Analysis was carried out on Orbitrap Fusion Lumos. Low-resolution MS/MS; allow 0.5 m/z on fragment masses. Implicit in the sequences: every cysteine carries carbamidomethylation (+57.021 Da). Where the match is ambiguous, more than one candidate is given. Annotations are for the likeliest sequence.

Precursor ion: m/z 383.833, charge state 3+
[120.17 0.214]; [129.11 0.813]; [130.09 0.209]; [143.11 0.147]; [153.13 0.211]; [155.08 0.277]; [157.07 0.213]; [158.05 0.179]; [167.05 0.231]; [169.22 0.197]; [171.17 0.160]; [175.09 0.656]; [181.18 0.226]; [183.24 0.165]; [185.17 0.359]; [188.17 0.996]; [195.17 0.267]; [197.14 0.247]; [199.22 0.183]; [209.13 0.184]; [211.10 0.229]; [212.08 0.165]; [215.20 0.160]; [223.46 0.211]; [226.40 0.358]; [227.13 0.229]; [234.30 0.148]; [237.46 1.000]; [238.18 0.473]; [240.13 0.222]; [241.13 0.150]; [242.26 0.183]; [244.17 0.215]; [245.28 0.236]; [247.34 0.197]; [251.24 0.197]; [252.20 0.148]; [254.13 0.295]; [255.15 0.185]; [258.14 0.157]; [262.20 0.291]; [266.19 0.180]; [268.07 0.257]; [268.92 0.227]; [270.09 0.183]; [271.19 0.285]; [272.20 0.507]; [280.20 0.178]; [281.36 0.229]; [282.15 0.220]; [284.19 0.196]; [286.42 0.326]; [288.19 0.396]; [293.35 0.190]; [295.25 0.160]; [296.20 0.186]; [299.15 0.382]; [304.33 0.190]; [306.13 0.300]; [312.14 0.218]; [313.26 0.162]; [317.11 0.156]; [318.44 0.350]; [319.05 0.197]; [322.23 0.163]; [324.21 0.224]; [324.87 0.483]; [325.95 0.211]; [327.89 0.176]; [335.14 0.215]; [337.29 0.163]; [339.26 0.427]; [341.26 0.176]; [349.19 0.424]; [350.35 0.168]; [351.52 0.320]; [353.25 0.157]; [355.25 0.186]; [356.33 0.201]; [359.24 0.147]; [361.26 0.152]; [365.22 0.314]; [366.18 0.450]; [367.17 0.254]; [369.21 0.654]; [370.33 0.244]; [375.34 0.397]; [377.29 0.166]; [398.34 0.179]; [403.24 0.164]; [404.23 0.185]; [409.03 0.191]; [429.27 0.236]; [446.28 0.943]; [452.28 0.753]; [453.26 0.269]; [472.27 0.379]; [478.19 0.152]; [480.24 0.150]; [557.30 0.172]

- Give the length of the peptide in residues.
  Peptide length = 9 residues.

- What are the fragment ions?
  175.09	y1 +R
272.20	y2 +P
369.21	y3 +P
404.23	b3 +HVS(+79.97)
306.13	b3-H3PO4
351.52	precursor-H3PO4³⁺

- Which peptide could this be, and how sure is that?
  {"HVS(+79.97)PVT(+79.97)PPR": "99%"}

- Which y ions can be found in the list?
  y1, y2 and y3.